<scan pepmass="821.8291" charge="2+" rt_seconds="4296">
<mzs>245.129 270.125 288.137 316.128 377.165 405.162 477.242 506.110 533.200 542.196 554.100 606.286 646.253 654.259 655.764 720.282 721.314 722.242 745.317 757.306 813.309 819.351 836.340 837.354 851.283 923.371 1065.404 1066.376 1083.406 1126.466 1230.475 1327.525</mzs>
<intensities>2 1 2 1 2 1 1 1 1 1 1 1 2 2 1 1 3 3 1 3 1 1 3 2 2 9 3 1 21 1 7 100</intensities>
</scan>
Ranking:
1. EWPFC(+57.02)SDDEWGSK, 0.99
PTMs: carbamidomethylation on C5; Calculated monoisotopic mass: 1641.6406 Da; Precursor error: +1.9 ppm; Explained intensity: 90%; Cleavages seen: 9 of 12; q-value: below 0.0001; From protein: Fibrinogen alpha chain (fga, A0A8C9XMM1); Location: 46-58; Measured neutral mass: 1641.644 Da; Residues the ladder does not order: W10-K13
Fragment ions: 1327.525 = y11+, 1083.406 = y9+, 923.371 = y8+, 1230.475 = y10+, 836.340 = y7+, 1065.404 = y9-H2O+, 721.314 = y6+, 757.306 = y12++, 722.242 = int(PFC(+57.02)SDD), 288.137 = a2+, 245.129 = int(PF), 542.196 = y9++, 1066.376 = y9-NH3+, 477.242 = y4+, 606.286 = y5+, 316.128 = b2+, 720.282 = b5+, 813.309 = p-NH3++, 533.200 = y9-H2O++

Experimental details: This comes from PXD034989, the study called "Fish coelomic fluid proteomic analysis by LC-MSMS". Cleaved with trypsin. MS used: timsTOF Pro.